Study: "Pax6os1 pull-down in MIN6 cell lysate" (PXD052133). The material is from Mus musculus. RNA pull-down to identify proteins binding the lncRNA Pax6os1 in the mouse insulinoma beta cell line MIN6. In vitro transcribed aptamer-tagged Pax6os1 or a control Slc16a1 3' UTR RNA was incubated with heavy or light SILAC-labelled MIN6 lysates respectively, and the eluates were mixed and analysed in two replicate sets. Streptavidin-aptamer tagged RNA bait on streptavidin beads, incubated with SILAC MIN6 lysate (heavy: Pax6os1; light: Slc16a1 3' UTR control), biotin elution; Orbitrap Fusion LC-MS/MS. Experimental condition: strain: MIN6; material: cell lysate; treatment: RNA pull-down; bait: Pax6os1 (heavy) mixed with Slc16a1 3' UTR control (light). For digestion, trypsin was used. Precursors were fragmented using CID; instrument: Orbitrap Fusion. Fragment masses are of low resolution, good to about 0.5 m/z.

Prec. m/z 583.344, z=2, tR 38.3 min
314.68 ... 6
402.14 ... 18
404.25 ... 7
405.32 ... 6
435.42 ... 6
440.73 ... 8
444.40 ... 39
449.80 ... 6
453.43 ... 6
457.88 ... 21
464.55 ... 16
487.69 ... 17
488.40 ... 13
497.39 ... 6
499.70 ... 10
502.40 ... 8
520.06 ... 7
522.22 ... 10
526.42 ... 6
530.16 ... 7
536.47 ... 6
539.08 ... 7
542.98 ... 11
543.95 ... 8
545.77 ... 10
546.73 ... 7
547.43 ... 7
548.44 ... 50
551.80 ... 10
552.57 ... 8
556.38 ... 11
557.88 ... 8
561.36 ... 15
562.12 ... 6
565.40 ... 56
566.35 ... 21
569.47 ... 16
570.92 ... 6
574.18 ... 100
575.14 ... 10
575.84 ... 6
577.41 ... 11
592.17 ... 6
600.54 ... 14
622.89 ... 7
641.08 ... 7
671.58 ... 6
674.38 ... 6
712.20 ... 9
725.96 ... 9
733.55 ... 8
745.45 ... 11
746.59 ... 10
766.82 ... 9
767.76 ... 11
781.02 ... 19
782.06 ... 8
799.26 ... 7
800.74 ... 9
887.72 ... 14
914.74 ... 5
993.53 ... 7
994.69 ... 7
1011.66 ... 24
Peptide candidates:
  YDSSLK(+8)PVLK(+8) (prob. 99%)
Formula: C41[13C]12H88N8[15N]4O16 | Cleavages seen: 5 of 9 | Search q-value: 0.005 | Order taken from the database: Y1-D2, S4-L5, P7-L9
Fragment assignments: y8(2+) = 444.40 | y4 = 464.55 | precursor-H2O(2+) = 574.18 | y5 = 600.54 | y7 = 800.74 | y8 = 887.72 | b9 = 1011.66